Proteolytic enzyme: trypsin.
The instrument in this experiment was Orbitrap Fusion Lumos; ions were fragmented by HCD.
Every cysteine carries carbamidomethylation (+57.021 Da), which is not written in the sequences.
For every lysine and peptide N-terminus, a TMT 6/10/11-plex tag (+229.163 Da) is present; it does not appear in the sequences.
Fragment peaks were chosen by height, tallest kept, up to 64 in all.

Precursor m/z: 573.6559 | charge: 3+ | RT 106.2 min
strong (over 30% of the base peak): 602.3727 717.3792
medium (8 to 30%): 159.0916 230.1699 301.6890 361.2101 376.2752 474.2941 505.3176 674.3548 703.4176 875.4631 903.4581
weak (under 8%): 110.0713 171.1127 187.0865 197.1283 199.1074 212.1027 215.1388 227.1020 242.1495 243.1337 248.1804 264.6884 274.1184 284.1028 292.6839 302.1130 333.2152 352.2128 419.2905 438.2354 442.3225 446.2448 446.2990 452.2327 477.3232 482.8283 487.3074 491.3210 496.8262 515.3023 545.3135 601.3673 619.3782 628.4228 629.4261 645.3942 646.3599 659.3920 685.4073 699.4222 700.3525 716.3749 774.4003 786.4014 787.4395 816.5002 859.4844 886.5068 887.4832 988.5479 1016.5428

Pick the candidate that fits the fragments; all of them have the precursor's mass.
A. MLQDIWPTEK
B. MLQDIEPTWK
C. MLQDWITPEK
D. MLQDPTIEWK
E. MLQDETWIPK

Best fit: C
Matches (b and y ions) = 8 for A, 4 for B, 12 for C, 4 for D and 4 for E.

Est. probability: 0.99
Peak assignments:
y1: 376.2752
y2: 505.3176
y3: 602.3727
y3++: 301.6890
y4: 703.4176
y4++: 352.2128
y5: 816.5002
b1: 361.2101
b2: 474.2941
b4: 717.3792
b5: 903.4581
b6: 1016.5428
y2-H2O: 487.3074
y3-H2O++: 292.6839
y4-H2O: 685.4073
b4-NH3: 700.3525
a1: 333.2152
a2: 446.2990
a5: 875.4631
a6: 988.5479
TP-CO internal: 171.1127
IT-H2O internal: 197.1283
TP internal: 199.1074
IT internal: 215.1388
PE internal: 227.1020
LQ internal: 242.1495
DW-CO internal: 274.1184
DW internal: 302.1130
W immonium: 159.0916
cleaved tag: 230.1699